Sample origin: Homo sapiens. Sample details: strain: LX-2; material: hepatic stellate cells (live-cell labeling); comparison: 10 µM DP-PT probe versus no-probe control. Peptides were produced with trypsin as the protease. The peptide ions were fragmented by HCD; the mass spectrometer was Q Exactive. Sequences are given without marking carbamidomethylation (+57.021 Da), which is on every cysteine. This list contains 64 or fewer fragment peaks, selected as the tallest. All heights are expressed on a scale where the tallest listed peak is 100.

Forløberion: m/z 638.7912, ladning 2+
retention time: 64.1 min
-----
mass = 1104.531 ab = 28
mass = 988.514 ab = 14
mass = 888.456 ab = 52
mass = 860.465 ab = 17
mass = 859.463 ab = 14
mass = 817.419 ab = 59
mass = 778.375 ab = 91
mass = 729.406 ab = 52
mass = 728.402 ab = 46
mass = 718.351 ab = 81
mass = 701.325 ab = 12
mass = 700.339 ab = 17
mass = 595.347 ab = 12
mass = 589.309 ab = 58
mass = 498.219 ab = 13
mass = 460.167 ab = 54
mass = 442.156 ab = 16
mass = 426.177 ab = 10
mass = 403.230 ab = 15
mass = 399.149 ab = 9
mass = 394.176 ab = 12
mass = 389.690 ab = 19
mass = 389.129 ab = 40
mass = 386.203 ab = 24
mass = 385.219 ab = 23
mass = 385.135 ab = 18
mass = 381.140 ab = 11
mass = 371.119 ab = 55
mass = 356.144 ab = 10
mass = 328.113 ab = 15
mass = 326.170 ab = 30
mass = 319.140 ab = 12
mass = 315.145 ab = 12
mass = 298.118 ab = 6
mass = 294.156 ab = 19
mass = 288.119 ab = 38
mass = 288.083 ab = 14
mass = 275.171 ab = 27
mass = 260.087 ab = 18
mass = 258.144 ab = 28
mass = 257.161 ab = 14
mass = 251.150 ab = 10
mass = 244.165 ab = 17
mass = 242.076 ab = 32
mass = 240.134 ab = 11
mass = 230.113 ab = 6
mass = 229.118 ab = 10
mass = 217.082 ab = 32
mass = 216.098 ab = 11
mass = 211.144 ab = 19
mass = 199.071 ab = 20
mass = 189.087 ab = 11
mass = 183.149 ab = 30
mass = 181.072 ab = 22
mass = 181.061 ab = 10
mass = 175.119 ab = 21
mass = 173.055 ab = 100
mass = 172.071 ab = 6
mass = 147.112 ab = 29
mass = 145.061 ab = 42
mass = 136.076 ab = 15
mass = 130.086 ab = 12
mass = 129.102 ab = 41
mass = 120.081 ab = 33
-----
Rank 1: [+43.0058]-ESEAVEWQQK - 0.90
Chemical formula: C54H81N15O21; Calculated monoisotopic mass: 1275.5731 Da; Mass error: -4.1 ppm; Share of listed intensity explained: 61%; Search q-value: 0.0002; Taxon: Homo sapiens; Observed mass: 1275.568 Da; Order not shown by the fragments: none
Assigned peaks: 147.11 -> y1+, 275.17 -> y2+, 403.23 -> y3+, 589.31 -> y4+, 718.35 -> y5+, 817.42 -> y6+, 888.46 -> y7+, 1104.53 -> y9+, 173.06 -> b1+, 260.09 -> b2+, 389.13 -> b3+, 460.17 -> b4+, 129.10 -> y1-H2O+, 130.09 -> y1-NH3+, 257.16 -> y2-H2O+, 258.14 -> y2-NH3+, 385.22 -> y3-H2O+, 386.20 -> y3-NH3+, 700.34 -> y5-H2O+, 701.33 -> y5-NH3+, 242.08 -> b2-H2O+, 371.12 -> b3-H2O+, 442.16 -> b4-H2O+, 145.06 -> a1+, 189.09 -> SE-CO internal, 199.07 -> SE-H2O internal, 217.08 -> SE internal, 229.12 -> VE internal, 288.12 -> SEA internal, 315.15 -> WQ internal